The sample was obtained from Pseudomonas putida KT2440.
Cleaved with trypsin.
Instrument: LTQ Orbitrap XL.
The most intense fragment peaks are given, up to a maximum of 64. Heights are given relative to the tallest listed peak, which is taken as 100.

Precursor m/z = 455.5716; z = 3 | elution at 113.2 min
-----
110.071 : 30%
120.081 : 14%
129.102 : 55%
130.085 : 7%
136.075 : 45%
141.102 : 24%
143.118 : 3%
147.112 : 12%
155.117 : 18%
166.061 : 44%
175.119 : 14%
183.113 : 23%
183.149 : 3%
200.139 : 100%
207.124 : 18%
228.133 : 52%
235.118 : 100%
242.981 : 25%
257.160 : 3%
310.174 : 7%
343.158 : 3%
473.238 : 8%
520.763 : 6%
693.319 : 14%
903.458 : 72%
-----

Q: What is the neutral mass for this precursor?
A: 1363.693 Da, i.e. (m/z − 1.00728) × 3.

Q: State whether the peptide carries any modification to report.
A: No reportable modification.

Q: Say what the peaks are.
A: 147.112 is y1 +K | 310.174 is y2 +Y | 473.238 is y3 +Y | 693.319 is y5 +GY | 903.458 is y7 +PI | 520.763 is y8++ +H | 228.133 is b2 +NL | 129.102 is y1-H2O | 130.085 is y1-NH3 | 200.139 is a2 | 207.124 is internal PH-CO | 235.118 is internal PH | 110.071 is imm(H) | 136.075 is imm(Y)

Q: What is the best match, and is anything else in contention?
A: NLPHPIGYYYK (0.99)

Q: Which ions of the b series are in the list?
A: b2.